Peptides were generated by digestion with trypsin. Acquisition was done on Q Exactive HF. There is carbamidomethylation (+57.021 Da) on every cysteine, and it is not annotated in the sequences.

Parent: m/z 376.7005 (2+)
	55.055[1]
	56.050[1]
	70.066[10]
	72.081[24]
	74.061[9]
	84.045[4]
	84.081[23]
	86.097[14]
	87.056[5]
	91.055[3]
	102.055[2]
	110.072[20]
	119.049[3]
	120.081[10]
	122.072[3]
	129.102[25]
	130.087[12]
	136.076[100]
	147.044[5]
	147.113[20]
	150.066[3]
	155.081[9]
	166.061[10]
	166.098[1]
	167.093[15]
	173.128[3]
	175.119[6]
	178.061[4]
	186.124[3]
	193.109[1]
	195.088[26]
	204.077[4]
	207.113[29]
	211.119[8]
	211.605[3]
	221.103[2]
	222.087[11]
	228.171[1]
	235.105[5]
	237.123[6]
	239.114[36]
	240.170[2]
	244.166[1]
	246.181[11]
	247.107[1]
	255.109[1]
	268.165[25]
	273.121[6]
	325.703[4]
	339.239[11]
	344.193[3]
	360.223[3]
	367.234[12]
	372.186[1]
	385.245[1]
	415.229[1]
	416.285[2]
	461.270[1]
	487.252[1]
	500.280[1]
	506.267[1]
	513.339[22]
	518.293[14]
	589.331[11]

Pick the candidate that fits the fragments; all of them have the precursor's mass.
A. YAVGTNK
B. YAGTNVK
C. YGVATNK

Final answer: B, YAGTNVK.

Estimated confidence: 99%
What each peak is: 72.081 -> immonium V | 74.061 -> immonium T | 84.081 -> immonium K-NH3 | 87.056 -> immonium N | 129.102 -> y1-H2O | 130.087 -> y1-NH3 | 136.076 -> immonium Y | 147.113 -> y1 | 207.113 -> a2 | 228.171 -> y2-H2O | 235.105 -> b2 | 246.181 -> y2 | 255.109 -> GTN-H2O internal | 273.121 -> GTN internal | 360.223 -> y3 | 372.186 -> GTNV internal | 461.270 -> y4 | 500.280 -> y5-H2O | 518.293 -> y5 | 589.331 -> y6